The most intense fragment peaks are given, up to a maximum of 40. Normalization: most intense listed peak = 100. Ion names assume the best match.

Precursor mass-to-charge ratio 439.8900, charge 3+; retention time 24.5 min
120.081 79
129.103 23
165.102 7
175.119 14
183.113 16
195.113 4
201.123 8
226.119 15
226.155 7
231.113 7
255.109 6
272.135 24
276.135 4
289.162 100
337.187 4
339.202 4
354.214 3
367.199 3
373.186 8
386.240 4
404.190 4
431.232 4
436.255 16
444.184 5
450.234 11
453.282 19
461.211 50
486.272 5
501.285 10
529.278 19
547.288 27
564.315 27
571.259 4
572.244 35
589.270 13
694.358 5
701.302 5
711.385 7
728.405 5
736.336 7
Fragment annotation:
175.119,y1
289.162,y2
404.190,y3
461.211,y4
589.270,y5
736.336,y6
272.135,y2-NH3
444.184,y4-NH3
571.259,y5-H2O
572.244,y5-NH3
339.202,b3-H2O
436.255,b4-H2O
564.315,b5-H2O
711.385,b6-H2O
201.123,a2
226.119,internal PQ
226.155,internal KP
276.135,internal QF
354.214,internal KPQ
373.186,internal PQF
453.282,internal VKPQ
501.285,internal KPQF
120.081,F immonium
ID: EVKPQFQGDNR (very high)
Intensity explained: 75%; Protein's organism: Homo sapiens; Observed mass: 1316.648 Da; Residues whose order the peaks leave open: E1-Q5

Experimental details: Material from Homo sapiens was analysed. Peptides were fragmented with HCD.